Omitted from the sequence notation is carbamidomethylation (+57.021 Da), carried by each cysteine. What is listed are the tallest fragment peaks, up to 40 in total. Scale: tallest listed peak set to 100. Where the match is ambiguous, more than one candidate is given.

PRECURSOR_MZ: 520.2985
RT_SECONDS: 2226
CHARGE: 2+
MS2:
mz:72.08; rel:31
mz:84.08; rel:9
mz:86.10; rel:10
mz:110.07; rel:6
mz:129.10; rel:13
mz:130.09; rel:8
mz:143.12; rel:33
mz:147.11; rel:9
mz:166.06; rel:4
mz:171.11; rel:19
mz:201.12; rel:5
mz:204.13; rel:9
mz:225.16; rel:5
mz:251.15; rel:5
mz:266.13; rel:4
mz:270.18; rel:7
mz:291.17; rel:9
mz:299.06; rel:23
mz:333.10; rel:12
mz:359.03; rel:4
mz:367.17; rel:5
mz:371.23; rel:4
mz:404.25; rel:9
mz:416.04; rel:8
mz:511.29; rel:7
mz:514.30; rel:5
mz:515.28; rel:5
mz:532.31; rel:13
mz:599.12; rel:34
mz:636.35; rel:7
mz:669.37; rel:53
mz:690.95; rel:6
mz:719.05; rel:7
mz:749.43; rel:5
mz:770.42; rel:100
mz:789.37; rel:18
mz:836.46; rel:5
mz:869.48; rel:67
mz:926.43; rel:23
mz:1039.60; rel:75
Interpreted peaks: 147.11 (y1 +K), 204.13 (y2 +G), 291.17 (y3 +S), 404.25 (y4 +L), 532.31 (y5 +Q), 669.37 (y6 +H), 770.42 (y7 +T), 869.48 (y8 +V), 171.11 (b2 +GL), 270.18 (b3 +V), 371.23 (b4 +T), 636.35 (b6 +HQ), 749.43 (b7 +L), 836.46 (b8 +S), 129.10 (y1-H2O), 130.09 (y1-NH3), 514.30 (y5-H2O), 515.28 (y5-NH3), 143.12 (a2), 511.29 (parent-H2O++), 201.12 (int VT), 266.13 (int HQ), 367.17 (int THQ), 72.08 (imm. V), 84.08 (imm. K-NH3), 86.10 (imm. L/I), 110.07 (imm. H)
Candidate sequences:
1. GLVTHQLSGK (confidence 0.99)
Molecular formula: C45H78N14O14
Calculated mass: 1038.5822 Da
Mass error: +0.2 ppm
Backbone bonds with an ion: 8 of 9
Order taken from the database: G1-L2

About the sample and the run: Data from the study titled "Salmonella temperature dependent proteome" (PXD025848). Sample organism: Salmonella enterica subsp. enterica serovar Typhimurium str. 14028S. Late-log cells lysed in 9.3 M urea; DTT reduction, iodoacetamide alkylation, LysC/trypsin digestion; nano-LC on PepMap C18 (50 cm, 180 min gradient) with Q Exactive Plus, data-dependent MS/MS, label-free quantification. Recorded for this sample: strain: 14028s (NCTC 12023); genotype: wild type; material: whole cell lysate; treatment: growth temperature 20 °C; medium: LB medium. Protease for the digest: trypsin.